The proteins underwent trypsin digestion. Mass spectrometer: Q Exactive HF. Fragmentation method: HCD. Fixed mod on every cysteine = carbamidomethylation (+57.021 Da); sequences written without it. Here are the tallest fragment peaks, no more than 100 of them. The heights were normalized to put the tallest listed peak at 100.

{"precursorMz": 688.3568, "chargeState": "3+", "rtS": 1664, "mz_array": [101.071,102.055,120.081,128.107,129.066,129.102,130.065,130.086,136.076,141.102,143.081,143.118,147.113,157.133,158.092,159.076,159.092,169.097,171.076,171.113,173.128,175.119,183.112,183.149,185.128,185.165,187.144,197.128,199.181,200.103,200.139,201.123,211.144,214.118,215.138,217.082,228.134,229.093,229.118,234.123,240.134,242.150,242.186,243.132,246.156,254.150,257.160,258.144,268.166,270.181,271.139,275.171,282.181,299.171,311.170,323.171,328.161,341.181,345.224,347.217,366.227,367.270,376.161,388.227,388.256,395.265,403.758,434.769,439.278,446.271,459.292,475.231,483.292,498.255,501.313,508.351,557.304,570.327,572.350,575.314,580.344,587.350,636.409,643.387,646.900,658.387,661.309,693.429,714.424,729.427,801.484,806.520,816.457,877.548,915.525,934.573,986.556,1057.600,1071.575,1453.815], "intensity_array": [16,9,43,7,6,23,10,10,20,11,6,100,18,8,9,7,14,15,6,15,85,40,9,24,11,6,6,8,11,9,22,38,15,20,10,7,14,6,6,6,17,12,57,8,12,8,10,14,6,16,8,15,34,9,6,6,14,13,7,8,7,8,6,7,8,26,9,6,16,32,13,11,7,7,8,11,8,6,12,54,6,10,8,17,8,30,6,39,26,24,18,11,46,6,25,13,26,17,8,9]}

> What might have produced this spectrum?
VNNFWETSGLNILETVAR [near certain, 99%]

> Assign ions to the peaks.
imm(E) 102.055, imm(F) 120.081, y1-17 158.092, imm(W) 159.092, y1 175.119, b2 214.118, y2 246.156, b3 328.161, y3 345.224, y4 446.271, b4 475.231, y5-18 557.304, y5 575.314, b5 661.309, y7 801.484, y8 915.525